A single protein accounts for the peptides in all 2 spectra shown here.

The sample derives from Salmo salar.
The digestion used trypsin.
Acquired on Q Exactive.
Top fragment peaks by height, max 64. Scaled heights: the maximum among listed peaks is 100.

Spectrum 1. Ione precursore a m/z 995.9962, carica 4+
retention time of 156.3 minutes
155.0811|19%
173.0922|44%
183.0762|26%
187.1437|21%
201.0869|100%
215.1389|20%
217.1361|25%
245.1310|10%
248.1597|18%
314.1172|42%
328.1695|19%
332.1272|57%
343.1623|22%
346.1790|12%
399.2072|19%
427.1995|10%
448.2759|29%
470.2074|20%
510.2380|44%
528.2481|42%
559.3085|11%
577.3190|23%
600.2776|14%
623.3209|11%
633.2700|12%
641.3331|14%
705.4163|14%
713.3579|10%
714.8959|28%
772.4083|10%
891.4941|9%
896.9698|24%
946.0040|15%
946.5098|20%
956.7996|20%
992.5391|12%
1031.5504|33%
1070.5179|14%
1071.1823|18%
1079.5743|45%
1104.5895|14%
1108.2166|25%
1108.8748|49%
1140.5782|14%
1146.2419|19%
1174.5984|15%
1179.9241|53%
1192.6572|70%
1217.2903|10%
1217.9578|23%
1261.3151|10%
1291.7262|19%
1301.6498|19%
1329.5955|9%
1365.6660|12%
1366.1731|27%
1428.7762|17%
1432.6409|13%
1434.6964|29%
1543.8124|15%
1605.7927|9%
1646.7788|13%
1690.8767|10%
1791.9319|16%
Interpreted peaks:
| m/z | ion |
|---|---|
| 248.1597 | y2+ +TK |
| 448.2759 | y4+ +SL |
| 577.3190 | y5+ +E |
| 705.4163 | y6+ +K |
| 891.4941 | y7+ +W |
| 992.5391 | y8+ +T |
| 1079.5743 | y9+ +S |
| 1192.6572 | y10+ +I |
| 1291.7262 | y11+ +V |
| 1428.7762 | y12+ +H |
| 714.8959 | y12++ |
| 1543.8124 | y13+ +D |
| 772.4083 | y13++ |
| 1690.8767 | y14+ +F |
| 1791.9319 | y15+ +T |
| 946.0040 | y16++ +V |
| 1104.5895 | y19++ +FGI |
| 1365.6660 | y23++ |
| 1070.5179 | y27+++ |
| 1108.2166 | y28+++ +L |
| 1217.2903 | y31+++ +LTI |
| 201.0869 | b2+ +EA |
| 332.1272 | b3+ +M |
| 559.3085 | y5-H2O+ |
| 183.0762 | b2-H2O+ |
| 314.1172 | b3-H2O+ |
| 427.1995 | b4-H2O+ |
| 528.2481 | b5-H2O+ |
| 641.3331 | b6-H2O+ |
| 173.0922 | a2+ |
| 187.1437 | int LT-CO |
| 215.1389 | int LT |
| 217.1361 | int ML-CO |
| 245.1310 | int ML |
| 328.1695 | int MLT-H2O |
| 343.1623 | int LND |
| 346.1790 | int MLT |
| 946.5098 | y16++ isotope |
| 1366.1731 | y23++ isotope |
Match: EAMLTILNDLHEDDYFGIVTFDHVISTWKESLTK
P(correct): 0.99

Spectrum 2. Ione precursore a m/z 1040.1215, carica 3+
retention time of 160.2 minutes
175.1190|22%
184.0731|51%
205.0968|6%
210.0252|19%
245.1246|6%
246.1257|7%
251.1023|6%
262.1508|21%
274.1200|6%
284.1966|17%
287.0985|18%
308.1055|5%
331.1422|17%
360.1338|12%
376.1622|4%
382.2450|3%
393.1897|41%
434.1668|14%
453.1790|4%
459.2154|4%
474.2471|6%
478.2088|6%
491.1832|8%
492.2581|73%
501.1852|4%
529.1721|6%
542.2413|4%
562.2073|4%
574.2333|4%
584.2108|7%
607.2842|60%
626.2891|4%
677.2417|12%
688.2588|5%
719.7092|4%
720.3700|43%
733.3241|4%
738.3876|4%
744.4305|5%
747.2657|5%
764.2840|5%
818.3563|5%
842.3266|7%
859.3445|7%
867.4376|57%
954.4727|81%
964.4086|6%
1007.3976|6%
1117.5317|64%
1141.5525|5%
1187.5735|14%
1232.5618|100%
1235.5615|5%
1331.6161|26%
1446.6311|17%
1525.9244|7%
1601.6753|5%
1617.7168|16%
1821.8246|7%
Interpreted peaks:
| m/z | ion |
|---|---|
| 175.1190 | y1+ +R |
| 262.1508 | y2+ +S |
| 393.1897 | y3+ +M |
| 492.2581 | y4+ +V |
| 607.2842 | y5+ +D |
| 720.3700 | y6+ +L |
| 867.4376 | y7+ +F |
| 954.4727 | y8+ +S |
| 1117.5317 | y9+ +Y |
| 1232.5618 | y10+ +D |
| 1331.6161 | y11+ +V |
| 1617.7168 | y14+ +GND |
| 1821.8246 | y16+ +GF |
| 677.2417 | b7+ |
| 245.1246 | y2-NH3+ |
| 376.1622 | y3-NH3+ |
| 474.2471 | y4-H2O+ |
| 529.1721 | b6-NH3+ |
| 859.3445 | b9-H2O+ |
| 1007.3976 | b10-NH3+ |
| 205.0968 | int GF |
| 246.1257 | int C(cam)L-CO |
| 251.1023 | int YS |
| 274.1200 | int C(cam)L |
| 287.0985 | int GND |
| 308.1055 | int FC(cam) |
| 331.1422 | int C(cam)LG |
| 360.1338 | int MGGN |
| 434.1668 | int FGND |
| 478.2088 | int FC(cam)LG |
Match: DAMGGNMSLFC(cam)LGFGNDVDYSFLDVMSR
P(correct): 0.99

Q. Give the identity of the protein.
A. Inter-alpha-trypsin inhibitor heavy chain H3 (LOC106565822, A0A1S3LD30).

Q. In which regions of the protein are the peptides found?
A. EAMLTILNDLHEDDYFGIVTFDHVISTWKESLTK (315-348), DAMGGNMSLFCLGFGNDVDYSFLDVMSR (424-451).

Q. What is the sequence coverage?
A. 7% coverage, from 62 of 909 residues.